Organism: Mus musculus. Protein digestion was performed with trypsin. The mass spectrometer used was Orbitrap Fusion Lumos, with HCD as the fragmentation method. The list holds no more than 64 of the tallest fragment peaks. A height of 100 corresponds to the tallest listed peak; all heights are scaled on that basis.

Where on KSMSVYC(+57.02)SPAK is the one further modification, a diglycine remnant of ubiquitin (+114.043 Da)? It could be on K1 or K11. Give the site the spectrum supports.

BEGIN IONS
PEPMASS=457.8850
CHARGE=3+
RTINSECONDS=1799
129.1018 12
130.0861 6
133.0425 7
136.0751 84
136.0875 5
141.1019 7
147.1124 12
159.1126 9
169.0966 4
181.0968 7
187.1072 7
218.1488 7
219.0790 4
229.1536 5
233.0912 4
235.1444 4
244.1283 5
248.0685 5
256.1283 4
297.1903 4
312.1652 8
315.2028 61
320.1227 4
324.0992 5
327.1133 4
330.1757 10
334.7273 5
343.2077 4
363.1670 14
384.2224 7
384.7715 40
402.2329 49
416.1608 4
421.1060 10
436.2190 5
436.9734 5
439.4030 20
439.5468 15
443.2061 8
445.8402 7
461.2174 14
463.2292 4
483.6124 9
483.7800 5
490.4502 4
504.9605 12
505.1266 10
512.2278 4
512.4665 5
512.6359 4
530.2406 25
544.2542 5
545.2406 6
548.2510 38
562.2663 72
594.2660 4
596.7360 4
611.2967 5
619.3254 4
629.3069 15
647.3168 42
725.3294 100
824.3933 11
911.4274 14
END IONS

Fits K1, not K11: y3 at 315.2028, y5 at 562.2663 and y6 at 725.3294. Site = K1; peptide = K(+114.04)SMSVYC(+57.02)SPAK.

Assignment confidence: very high
Identified fragments: y1-H2O 129.1018, y1-NH3 130.0861, C(cam) immonium 133.0425, Y immonium 136.0751, int PA-CO 141.1019, y1 147.1124, int SV-CO 159.1126, int PA 169.0966, int SV 187.1072, y2 218.1488, int SM 219.0790, int C(+57.02)S 248.0685, int SPA 256.1283, y3-H2O 297.1903, b2-H2O 312.1652, y3 315.2028, int YC(+57.02) 324.0992, b2 330.1757, y6++ 363.1670, y4-H2O 384.2224, y4 402.2329, int C(+57.02)SPA 416.1608, b3-H2O 443.2061, b3 461.2174, b4-H2O 530.2406, y5-H2O 544.2542, y5-NH3 545.2406, b4 548.2510, y5 562.2663, a5 619.3254, b5-H2O 629.3069, b5 647.3168, y6 725.3294, y7 824.3933, y8 911.4274